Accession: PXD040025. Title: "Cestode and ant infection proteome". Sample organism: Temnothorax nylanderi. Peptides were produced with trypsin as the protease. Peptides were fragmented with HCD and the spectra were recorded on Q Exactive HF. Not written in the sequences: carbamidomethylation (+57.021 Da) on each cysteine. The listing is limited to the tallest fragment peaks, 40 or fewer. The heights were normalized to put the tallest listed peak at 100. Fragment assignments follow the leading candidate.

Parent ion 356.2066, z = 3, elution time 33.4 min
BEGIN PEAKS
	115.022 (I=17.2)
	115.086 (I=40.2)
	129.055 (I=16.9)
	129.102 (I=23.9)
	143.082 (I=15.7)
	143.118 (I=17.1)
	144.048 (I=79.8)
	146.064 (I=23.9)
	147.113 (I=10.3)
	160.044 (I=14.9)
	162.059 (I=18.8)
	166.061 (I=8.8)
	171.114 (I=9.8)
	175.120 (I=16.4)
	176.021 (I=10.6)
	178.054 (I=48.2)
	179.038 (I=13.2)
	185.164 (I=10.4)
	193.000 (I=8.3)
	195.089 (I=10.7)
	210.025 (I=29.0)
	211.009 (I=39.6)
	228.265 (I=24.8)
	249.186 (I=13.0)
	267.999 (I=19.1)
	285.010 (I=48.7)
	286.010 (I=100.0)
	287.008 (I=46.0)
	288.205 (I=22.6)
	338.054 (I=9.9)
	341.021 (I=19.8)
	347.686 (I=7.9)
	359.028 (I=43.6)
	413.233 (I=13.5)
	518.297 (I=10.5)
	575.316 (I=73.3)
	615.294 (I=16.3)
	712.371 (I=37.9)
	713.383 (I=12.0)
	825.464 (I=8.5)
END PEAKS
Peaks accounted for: 575.316 y5, 115.086 a2, 712.371 y6, 288.205 y2, 175.120 y1, 143.082 b2, 413.233 y7^2+, 518.297 y4, 825.464 y7, 347.686 y6-H2O^2+
Proposed sequence: AAVIHGTELR (prob. 0.99)
Formula: C46H79N15O14 | Calculated mass: 1065.5931 Da | Share of listed intensity explained: 24% | Bonds covered: 7 of 9 | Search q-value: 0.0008 | Measured neutral mass: 1065.598 Da | Order taken from the database: T7-E8